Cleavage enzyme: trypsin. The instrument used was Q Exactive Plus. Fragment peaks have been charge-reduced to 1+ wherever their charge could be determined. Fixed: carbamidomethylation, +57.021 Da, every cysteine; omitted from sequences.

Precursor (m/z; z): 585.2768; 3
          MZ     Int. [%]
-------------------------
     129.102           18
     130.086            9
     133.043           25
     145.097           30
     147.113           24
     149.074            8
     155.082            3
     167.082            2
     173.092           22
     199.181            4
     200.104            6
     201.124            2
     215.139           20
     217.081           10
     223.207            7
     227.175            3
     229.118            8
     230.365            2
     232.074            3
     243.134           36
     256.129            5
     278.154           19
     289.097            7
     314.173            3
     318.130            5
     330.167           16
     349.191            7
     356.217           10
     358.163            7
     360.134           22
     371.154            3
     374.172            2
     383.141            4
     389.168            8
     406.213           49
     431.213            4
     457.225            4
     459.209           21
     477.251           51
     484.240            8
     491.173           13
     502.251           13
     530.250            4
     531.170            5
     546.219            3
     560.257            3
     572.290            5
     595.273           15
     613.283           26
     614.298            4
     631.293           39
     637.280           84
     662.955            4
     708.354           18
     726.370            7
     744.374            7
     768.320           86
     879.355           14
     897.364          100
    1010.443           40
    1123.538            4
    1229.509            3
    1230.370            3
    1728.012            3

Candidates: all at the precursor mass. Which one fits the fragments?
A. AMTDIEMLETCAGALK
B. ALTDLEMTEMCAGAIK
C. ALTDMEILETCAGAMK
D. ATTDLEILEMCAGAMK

Choice D (ATTDLEILEMCAGAMK). b and y ions that find a matching peak: 1 for A, 1 for B, 6 for C and 15 for D.

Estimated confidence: 0.99
Labelled peaks:
897.364  y8
768.320  y7
637.280  y6
477.251  y5
406.213  y4
1010.443  y9
631.293  b6
243.134  int. LE
145.097  a2
613.283  b6-H2O
133.043  imm C(cam)
147.113  y1
173.092  b2
360.134  int. CAGA
459.209  int. TDLE
215.139  int. LE-CO
278.154  y2
129.102  y1-H2O
330.167  int. TDL
879.355  y8-H2O
502.251  b5
356.217  int. LEI
217.081  int. TD
130.086  y1-NH3
389.168  b4
484.240  b5-H2O
229.118  int. DL
726.370  b7-H2O
744.374  b7
349.191  y3
358.163  int. DLE
289.097  int. CAG
200.104  int. AGA
318.130  int. TTD
256.129  b3-H2O
1123.538  y10
199.181  int. IL-CO
431.213  int. TTDL
227.175  int. IL
232.074  int. CA
371.154  b4-H2O
155.082  b2-H2O
374.172  int. LEM
201.124  int. DL-CO